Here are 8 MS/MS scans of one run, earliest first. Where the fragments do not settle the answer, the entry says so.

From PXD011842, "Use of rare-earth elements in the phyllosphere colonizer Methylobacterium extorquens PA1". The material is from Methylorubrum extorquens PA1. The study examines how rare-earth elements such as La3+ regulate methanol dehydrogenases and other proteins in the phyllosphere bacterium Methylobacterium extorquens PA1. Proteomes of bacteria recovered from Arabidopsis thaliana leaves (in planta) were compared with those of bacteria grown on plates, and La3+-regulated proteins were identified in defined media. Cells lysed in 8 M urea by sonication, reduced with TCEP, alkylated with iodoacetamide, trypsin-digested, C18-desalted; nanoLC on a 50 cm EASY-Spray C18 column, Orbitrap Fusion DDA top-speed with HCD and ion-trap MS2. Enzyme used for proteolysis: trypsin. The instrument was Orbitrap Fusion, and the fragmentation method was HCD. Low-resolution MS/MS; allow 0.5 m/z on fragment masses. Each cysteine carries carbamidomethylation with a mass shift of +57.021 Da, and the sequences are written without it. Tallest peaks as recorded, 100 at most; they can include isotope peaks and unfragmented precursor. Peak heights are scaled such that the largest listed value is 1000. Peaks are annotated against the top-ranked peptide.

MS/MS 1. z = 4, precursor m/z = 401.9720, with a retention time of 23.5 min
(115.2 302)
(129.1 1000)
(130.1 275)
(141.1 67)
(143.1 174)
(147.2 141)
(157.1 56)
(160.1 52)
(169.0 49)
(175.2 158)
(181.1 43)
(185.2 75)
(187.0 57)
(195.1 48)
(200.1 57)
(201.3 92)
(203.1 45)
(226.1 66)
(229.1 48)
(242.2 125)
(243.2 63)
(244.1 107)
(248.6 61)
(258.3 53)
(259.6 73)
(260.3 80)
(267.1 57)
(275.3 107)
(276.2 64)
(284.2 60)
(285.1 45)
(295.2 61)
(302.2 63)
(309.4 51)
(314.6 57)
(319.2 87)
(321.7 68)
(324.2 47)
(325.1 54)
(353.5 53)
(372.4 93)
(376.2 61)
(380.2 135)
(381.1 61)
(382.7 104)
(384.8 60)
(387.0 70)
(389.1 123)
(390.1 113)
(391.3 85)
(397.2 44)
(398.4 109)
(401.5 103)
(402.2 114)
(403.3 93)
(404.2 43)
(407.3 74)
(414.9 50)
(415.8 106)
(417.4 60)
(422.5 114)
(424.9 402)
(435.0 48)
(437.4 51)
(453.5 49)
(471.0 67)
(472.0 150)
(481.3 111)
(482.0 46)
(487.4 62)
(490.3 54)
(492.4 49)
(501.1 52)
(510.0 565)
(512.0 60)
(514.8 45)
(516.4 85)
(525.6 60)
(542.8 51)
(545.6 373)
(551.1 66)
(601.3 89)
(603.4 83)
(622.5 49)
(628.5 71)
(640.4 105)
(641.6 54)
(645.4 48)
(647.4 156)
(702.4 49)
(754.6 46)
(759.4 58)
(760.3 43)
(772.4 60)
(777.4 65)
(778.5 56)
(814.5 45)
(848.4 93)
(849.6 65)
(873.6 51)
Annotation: no assignments
Possible sequences: unknown

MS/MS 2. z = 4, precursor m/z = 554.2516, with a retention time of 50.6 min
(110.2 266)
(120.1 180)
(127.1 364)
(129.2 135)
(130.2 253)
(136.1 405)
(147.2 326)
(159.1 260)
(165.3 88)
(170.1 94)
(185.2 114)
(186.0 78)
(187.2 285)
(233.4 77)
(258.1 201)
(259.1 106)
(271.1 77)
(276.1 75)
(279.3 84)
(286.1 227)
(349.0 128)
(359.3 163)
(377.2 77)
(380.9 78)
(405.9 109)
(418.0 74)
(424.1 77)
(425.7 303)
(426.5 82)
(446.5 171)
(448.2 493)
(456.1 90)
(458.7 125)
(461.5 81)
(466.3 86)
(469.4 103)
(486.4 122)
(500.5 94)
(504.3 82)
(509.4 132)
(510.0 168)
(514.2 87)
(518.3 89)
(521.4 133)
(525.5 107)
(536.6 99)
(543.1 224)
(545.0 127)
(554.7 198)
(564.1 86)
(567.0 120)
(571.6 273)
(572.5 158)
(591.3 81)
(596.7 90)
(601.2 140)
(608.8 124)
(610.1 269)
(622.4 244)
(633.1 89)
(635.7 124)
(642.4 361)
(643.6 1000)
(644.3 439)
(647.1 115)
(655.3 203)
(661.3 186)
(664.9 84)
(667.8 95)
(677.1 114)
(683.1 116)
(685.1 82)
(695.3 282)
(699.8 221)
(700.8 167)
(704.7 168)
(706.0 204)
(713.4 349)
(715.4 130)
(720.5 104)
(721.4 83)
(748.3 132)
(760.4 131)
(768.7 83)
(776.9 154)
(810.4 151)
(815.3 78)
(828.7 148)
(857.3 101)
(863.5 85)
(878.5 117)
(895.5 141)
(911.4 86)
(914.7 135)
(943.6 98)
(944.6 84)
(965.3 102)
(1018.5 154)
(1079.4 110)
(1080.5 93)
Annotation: no assignments
Possible sequences: unidentified

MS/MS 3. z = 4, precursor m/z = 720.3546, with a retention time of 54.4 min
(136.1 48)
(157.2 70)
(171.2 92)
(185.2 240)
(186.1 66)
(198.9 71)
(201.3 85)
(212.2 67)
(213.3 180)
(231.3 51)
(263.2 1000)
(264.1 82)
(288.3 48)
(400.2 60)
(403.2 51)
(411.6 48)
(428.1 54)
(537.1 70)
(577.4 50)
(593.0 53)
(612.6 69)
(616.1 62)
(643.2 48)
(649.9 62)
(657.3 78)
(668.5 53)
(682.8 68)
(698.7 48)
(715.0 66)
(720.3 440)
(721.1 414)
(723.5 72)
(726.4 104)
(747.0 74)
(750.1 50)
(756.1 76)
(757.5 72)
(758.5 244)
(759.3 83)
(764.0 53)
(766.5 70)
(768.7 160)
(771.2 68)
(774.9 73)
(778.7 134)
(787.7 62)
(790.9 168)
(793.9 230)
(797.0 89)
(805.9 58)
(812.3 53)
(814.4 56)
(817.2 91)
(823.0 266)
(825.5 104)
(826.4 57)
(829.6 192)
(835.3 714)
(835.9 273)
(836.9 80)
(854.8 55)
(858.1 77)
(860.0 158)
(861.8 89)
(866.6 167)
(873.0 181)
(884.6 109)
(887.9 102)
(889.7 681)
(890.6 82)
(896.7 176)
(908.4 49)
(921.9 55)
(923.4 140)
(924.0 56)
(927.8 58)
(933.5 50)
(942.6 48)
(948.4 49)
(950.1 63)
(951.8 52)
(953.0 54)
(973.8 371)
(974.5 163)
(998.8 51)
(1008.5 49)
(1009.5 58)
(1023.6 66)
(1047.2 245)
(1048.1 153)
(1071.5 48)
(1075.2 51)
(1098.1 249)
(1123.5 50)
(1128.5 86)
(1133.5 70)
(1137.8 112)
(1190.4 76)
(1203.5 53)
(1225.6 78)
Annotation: no assignments
Possible sequences: not identified

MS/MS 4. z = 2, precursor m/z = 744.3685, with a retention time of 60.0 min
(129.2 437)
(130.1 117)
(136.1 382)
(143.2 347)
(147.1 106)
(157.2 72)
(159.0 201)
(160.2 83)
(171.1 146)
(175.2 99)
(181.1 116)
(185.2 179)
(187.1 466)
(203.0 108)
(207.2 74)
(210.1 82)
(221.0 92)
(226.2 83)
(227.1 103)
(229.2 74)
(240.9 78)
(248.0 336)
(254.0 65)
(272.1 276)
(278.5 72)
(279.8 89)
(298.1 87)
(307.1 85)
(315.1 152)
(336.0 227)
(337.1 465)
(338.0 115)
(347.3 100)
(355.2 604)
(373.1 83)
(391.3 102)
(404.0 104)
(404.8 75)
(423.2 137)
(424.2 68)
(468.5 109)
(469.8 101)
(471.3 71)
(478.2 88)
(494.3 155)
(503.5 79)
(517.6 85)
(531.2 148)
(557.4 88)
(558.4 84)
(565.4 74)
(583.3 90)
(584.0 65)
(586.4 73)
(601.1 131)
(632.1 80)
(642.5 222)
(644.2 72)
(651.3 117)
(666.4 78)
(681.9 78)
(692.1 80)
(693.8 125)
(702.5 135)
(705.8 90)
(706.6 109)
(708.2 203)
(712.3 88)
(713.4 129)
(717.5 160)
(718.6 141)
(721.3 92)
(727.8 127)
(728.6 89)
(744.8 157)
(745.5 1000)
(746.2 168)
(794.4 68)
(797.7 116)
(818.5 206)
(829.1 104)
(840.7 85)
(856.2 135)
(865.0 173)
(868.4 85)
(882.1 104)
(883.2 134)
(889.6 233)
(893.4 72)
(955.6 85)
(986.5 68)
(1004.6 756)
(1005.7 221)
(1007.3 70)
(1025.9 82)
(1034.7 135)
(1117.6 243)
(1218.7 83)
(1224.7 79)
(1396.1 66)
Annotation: no assignments
Possible sequences: no reliable match

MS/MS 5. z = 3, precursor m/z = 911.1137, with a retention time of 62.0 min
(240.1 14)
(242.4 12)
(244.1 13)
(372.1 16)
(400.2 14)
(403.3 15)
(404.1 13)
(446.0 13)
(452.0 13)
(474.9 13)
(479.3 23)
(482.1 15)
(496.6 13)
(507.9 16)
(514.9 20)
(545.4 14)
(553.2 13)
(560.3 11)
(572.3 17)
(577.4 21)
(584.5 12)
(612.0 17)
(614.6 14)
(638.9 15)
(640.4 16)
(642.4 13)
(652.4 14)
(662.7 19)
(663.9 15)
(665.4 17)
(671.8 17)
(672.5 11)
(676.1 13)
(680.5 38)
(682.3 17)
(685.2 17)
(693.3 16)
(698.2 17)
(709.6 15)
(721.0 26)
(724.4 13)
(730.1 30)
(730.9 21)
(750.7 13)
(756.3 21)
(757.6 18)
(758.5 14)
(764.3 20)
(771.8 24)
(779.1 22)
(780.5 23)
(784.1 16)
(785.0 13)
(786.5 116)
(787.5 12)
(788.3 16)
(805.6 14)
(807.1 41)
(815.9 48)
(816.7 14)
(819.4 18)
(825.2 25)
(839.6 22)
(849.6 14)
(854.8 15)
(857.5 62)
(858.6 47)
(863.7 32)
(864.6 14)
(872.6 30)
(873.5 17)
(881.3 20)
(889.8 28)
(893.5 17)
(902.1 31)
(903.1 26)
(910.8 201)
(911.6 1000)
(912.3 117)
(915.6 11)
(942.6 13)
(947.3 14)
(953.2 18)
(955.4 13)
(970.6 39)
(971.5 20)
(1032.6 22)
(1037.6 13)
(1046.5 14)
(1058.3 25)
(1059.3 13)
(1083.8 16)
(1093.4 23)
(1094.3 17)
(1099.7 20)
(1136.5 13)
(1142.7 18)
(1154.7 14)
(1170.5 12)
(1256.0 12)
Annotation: no assignments
Possible sequences: none found

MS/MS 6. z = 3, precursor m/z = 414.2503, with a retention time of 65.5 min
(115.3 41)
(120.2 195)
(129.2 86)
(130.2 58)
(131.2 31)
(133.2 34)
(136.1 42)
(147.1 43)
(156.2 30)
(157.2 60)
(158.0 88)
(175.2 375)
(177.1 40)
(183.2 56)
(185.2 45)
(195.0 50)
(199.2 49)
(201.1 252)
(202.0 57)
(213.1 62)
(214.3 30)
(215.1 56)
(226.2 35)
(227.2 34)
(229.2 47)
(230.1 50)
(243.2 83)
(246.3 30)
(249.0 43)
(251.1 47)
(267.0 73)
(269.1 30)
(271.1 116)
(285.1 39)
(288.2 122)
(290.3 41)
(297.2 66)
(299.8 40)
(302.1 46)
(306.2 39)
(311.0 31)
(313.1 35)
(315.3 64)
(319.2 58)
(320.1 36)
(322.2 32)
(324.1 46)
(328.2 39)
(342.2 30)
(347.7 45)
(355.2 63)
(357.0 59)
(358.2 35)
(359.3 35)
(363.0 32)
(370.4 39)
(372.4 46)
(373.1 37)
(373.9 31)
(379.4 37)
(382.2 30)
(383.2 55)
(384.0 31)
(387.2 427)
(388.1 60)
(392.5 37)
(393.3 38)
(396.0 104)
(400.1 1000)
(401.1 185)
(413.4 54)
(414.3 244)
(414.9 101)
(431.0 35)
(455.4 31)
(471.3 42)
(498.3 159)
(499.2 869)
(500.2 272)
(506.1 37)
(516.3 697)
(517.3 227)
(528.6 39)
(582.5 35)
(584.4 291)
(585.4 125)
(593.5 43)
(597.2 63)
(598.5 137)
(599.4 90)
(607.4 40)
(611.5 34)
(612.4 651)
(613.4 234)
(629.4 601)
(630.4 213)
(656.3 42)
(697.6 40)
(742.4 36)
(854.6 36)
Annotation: 175.2 y1 +R, 288.2 y2 +L, 387.2 y3 +V, 516.3 y4 +E, 629.4 y5 +L, 285.1 b3 +RGA, 400.1 b4 +D, 499.2 b5 +V, 612.4 b6 +L, 498.3 y4-H2O, 382.2 b4-H2O, 383.2 b4-NH3, 129.2 a1, 388.1 y3 isotope, 401.1 b4 isotope, 500.2 b5 isotope, 517.3 y4 isotope, 613.4 b6 isotope, 630.4 y5 isotope
Possible sequences: {"RGADVLLEVLR": "confident"}

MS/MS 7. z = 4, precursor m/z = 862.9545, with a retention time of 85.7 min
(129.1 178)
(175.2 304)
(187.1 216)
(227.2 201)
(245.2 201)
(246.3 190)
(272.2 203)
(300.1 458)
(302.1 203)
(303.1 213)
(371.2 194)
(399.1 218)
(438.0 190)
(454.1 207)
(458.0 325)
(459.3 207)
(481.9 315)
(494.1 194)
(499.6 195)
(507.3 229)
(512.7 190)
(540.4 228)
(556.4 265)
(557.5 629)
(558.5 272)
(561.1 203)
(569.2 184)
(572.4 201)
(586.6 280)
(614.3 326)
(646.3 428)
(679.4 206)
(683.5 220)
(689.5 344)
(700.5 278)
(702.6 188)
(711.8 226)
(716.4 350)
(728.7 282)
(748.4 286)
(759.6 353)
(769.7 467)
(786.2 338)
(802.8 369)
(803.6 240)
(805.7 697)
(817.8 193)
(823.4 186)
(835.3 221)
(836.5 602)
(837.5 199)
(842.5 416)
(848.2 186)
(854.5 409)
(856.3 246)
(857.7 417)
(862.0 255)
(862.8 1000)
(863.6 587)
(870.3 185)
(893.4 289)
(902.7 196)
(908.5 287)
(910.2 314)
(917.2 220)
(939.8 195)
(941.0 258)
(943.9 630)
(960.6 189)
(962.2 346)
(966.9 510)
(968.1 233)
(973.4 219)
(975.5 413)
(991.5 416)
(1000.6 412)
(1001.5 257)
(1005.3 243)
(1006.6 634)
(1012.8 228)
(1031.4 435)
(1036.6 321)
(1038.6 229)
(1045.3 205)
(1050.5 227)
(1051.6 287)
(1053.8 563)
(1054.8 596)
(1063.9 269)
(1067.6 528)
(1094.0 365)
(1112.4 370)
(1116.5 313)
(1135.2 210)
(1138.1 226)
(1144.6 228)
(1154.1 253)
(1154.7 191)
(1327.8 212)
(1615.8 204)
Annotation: no assignments
Possible sequences: not identified

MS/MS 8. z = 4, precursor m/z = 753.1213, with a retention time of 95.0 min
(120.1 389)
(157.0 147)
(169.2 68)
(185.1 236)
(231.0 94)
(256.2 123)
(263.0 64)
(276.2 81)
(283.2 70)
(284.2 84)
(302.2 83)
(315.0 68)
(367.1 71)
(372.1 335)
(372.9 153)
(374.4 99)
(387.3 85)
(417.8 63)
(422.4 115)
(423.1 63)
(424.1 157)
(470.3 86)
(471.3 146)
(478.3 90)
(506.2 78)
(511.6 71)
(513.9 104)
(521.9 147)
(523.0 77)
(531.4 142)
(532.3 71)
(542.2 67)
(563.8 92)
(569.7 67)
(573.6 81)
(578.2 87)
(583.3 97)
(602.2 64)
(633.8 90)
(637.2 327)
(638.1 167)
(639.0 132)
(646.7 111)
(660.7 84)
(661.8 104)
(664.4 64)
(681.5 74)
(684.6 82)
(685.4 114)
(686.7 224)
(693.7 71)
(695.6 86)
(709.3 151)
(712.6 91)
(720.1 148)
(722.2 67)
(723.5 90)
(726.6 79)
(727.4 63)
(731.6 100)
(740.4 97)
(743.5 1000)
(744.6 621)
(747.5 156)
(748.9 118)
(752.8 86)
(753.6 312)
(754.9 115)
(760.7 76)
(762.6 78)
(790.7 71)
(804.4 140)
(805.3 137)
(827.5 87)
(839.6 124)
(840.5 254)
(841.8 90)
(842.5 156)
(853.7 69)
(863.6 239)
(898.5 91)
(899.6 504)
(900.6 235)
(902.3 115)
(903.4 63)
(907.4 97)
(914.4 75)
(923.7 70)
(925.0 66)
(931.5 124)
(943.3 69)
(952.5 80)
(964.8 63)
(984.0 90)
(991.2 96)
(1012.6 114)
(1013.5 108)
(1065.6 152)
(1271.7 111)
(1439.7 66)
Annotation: 531.4 y4, 743.5 y6 +PD, 372.1 y6^2, 842.5 y7 +V, 899.6 y8 +G, 1012.6 y9 +I, 185.1 b2 +LA, 256.2 b3 +A, 387.3 b4 +M, 1271.7 b11, 1439.7 b13 +PA, 804.4 b15^2 +PA, 1065.6 y10-H2O, 748.9 precursor-H2O^4, 120.1 immonium F, 744.6 y6 isotope, 900.6 y8 isotope
Possible sequences: {"LAAMEAMWHTEPAPAAFTAIGVPDLENR": "confident"}